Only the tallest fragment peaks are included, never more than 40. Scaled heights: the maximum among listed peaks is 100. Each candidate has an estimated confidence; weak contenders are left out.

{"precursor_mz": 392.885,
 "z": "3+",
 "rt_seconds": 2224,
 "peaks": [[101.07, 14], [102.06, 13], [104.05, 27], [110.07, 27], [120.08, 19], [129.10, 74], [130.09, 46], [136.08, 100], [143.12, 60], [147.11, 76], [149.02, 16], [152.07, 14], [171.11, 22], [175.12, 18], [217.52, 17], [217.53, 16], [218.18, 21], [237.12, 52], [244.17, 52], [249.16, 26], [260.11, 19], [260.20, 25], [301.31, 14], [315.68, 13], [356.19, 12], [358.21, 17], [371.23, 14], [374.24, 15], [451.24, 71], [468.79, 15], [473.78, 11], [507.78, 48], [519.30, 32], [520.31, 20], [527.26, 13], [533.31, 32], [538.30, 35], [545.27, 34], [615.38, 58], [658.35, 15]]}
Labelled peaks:
  101.07 imm Q
  102.06 imm E
  104.05 imm M
  129.10 y1-H2O
  130.09 y1-NH3
  147.11 y1
  260.20 y2
  371.23 y3-NH3
  473.78 y8++
  519.30 y4
  527.26 b5-H2O
  538.30 y9++
  545.27 b5
  658.35 b6
Suggested sequence: TERTGIMQLK (prob. 99%)
Explained intensity: 35%; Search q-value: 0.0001; Protein: Phosphorylase b kinase regulatory subunit alpha, skeletal muscle isoform (Phka1, P18826); Position in protein: 998-1007; Neutral mass: 1175.633 Da

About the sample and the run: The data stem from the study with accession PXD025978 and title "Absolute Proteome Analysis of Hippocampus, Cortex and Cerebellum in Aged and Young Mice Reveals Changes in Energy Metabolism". Sample: Mus musculus. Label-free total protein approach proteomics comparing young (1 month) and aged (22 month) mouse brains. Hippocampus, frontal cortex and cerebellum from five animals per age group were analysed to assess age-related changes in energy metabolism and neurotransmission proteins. The sample: strain: C57BL/10J; extract: SDS lysate, MED FASP LysC and trypsin digest. Cleavage enzyme: trypsin. Instrument = Q Exactive HF; fragmentation = HCD.